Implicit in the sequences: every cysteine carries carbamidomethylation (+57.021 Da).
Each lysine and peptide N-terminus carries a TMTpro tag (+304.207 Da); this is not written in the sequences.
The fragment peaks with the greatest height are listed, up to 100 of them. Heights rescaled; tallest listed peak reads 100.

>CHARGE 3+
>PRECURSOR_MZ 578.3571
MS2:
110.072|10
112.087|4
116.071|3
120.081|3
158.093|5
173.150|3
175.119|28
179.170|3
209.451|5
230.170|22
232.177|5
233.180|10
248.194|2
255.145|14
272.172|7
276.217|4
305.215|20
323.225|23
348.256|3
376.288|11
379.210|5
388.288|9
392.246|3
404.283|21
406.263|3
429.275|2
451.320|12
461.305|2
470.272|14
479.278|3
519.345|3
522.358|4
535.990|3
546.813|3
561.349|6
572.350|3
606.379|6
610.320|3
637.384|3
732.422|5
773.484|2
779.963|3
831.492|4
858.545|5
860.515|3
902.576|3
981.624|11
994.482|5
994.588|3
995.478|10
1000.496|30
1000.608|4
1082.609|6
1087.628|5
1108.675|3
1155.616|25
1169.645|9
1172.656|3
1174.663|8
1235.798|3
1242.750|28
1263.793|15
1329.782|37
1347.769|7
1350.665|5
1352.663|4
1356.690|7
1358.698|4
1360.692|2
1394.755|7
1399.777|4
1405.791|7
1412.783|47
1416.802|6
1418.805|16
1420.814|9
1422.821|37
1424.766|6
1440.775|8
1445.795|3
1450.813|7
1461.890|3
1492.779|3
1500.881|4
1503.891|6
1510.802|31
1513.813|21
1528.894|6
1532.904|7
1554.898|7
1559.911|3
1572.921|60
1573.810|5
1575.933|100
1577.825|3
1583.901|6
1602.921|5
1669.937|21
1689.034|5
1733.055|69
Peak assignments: 175.119 [y1 +R], 272.172 [y2 +P], 470.272 [y4 +PT], 902.576 [y5 +K], 1242.750 [y9], 1329.782 [y10 +S], 404.283 [b1 +V], 732.422 [b5], 831.492 [b6 +V], 1263.793 [b7 +K], 1461.890 [b9 +PT], 158.093 [y1-NH3], 255.145 [y2-NH3], 376.288 [a1], 1235.798 [a7], 572.350 [parent-H2O^3], 1733.055 [parent], 112.087 [imm(R-NH3)], 305.215 [whole tag]
Ranking:
1. VSPSGVKPTPR (prob. 0.99)
Modified residues: only the fixed ones
Elemental formula: C65[13C]14H135N17[15N]4O21
Mass error: +0.1 ppm
Share of listed intensity explained: 27%
Bonds covered: 7 of 10
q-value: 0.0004
Measured neutral mass: 1732.049 Da
Order taken from the database: P3-G5, P8-T9

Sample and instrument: This sample is of Python bivittatus origin. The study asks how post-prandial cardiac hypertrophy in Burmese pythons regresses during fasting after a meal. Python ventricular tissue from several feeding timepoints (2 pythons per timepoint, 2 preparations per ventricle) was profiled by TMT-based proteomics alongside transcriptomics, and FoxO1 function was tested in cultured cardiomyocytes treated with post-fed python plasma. The sample: material: heart ventricle tissue; mixed: pooled feeding timepoints (TMT multiplex). Protease for the digest: trypsin. Instrument used: Q Exactive HF-X. The software merged each recognised isotope cluster into one peak at charge 1.